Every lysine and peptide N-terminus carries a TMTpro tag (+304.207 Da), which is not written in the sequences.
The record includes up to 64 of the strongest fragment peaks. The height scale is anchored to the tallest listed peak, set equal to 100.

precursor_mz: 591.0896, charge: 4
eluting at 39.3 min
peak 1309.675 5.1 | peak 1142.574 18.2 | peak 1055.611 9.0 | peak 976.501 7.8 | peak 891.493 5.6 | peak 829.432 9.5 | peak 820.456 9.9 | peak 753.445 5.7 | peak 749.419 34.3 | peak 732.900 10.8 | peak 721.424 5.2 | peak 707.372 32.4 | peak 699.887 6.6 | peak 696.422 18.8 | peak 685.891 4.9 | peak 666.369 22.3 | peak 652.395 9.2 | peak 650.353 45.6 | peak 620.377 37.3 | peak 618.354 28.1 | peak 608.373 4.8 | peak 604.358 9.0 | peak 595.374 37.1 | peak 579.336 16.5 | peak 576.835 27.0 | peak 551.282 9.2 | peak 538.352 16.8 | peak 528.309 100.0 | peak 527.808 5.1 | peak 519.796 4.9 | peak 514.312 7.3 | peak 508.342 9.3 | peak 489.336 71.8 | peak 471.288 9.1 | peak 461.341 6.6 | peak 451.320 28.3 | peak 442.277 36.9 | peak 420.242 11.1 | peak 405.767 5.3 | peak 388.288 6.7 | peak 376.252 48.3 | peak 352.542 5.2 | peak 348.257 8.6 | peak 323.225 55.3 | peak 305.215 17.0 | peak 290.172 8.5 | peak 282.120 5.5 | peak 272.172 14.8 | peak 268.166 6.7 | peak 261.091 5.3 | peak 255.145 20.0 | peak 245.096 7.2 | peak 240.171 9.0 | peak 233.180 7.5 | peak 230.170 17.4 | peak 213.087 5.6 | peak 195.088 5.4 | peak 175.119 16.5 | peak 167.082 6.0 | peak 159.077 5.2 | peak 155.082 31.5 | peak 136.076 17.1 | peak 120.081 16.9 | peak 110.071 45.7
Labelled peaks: {"110.071": "imm H", "268.166": "internal PGL", "305.215": "cleaved tag", "352.542": "b6³⁺", "405.767": "b4²⁺", "451.320": "y1", "471.288": "b5²⁺", "519.796": "b6-NH3²⁺", "528.309": "b6²⁺", "538.352": "y2", "576.835": "b7²⁺", "595.374": "y3", "650.353": "b8²⁺", "696.422": "y4", "699.887": "b9²⁺", "1055.611": "b6"}
Sequence: RVHLMNPM(ox)VPGLTGSK
Estimated confidence: 99%
Mods: oxidation on M8; Molecular formula: C91[13C]14H179N25[15N]4O27S2; Precursor mass error: -1.0 ppm; Backbone bonds with an ion: 10 of 15; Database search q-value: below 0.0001; Taxon: Homo sapiens; Measured neutral mass: 2360.329 Da; Residues the ladder does not order: R1-L4, P10-L12

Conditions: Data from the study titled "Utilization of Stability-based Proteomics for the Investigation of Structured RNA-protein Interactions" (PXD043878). Sample origin: Homo sapiens. Recorded for this sample: strain: LNCaP; material: nuclear lysate. Proteolysis was carried out with trypsin. MS/MS on Orbitrap Exploris 480, fragmentation by HCD.